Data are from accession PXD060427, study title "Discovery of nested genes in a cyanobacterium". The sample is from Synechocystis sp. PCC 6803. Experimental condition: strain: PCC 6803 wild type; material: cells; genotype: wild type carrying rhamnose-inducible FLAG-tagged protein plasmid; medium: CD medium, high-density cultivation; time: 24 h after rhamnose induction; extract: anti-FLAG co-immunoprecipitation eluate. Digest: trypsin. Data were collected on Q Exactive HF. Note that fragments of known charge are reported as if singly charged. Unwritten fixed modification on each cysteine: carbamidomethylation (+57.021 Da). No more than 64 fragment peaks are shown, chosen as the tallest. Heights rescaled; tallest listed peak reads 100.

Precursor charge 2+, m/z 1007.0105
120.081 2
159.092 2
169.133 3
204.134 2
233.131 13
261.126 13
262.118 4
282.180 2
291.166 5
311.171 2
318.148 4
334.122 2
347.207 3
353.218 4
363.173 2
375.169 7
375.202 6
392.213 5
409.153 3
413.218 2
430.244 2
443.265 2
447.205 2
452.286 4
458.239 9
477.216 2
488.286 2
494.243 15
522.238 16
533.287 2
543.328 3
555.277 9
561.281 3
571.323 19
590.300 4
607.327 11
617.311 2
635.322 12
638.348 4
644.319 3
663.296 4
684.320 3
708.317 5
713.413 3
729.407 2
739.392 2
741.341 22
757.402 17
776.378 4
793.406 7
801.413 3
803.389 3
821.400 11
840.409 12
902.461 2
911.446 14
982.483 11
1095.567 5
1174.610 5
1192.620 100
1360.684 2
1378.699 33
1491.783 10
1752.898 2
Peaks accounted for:
204.134 y(2) +GK
291.166 y(3) +S
392.213 y(4) +T
555.277 y(5) +Y
684.320 y(6) +E
741.341 y(7) +G
840.409 y(8) +V
911.446 y(9) +A
982.483 y(10) +A
1095.567 y(11) +L
1192.620 y(12) +P
1378.699 y(13) +W
1491.783 y(14) +L
1752.898 y(17) +GGF
261.126 b(2) +M[+15.9949]L
318.148 b(3) +G
375.169 b(4) +G
522.238 b(5) +F
635.322 b(6) +L
821.400 b(7) +W
1174.610 y(12)-H2O
1360.684 y(13)-H2O
311.171 b(4)-CH4SO
458.239 b(5)-CH4SO
571.323 b(6)-CH4SO
617.311 b(6)-H2O
757.402 b(7)-CH4SO
803.389 b(7)-H2O
233.131 a(2)
494.243 a(5)
607.327 a(6)
793.406 a(7)
262.118 internal-GGF
282.180 internal-PLA
353.218 internal-PLAA
375.202 internal-LGGF
452.286 internal-PLAAV
120.081 imm(F)
159.092 imm(W)
Peptide: M[+15.9949]LGGFLWPLAAVGEYTSGK
Assignment confidence: near certain, 99%
Molecular formula: C94H141N21O26S | Mass error: -0.6 ppm | Bond coverage: 16 of 18 | Source protein: Photosystem I reaction center subunit III (psaF, P29256) | Location: 134-152 | Precursor neutral mass: 2012.006 Da | Order not shown by the fragments: M1-L2, G18-K19